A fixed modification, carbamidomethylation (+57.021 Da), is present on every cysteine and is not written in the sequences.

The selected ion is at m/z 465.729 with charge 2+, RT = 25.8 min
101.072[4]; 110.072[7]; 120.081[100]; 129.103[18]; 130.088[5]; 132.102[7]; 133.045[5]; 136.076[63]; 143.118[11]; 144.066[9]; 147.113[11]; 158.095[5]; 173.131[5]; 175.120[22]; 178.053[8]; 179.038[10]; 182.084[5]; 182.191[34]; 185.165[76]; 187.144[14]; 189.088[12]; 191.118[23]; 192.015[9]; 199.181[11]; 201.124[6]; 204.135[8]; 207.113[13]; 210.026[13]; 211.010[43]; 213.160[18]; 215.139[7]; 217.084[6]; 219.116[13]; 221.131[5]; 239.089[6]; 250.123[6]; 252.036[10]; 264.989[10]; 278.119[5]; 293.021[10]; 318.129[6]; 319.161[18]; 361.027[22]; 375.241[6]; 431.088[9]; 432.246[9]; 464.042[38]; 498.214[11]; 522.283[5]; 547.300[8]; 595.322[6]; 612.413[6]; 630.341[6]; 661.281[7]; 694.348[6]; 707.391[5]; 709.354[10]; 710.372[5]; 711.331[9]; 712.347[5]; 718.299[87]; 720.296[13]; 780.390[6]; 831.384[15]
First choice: VLGYYCR (prob. 0.98)
Chemical formula: C42H63N11O11S | Calculated mass: 929.4429 Da | Matched intensity: 32% | Protein: Zinc finger CCHC domain-containing protein 24 (Zcchc24, B2RVL6) | Precursor neutral mass: 929.443 Da
Ions assigned: 175.120 = y1; 498.214 = y3; 661.281 = y4; 718.299 = y5; 831.384 = y6; 213.160 = b2; 158.095 = y1-NH3; 185.165 = a2; 133.045 = imm. C(cam); 136.076 = imm. Y

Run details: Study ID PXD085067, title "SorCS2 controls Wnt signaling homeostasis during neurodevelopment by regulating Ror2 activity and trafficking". Sample: Mus musculus. Experimental condition: extract: Ror2 immunoprecipitation; treatment: vehicle; method: nanoLC-MS/MS, Q Exactive, data-dependent HCD. Enzymatic digestion was performed using trypsin.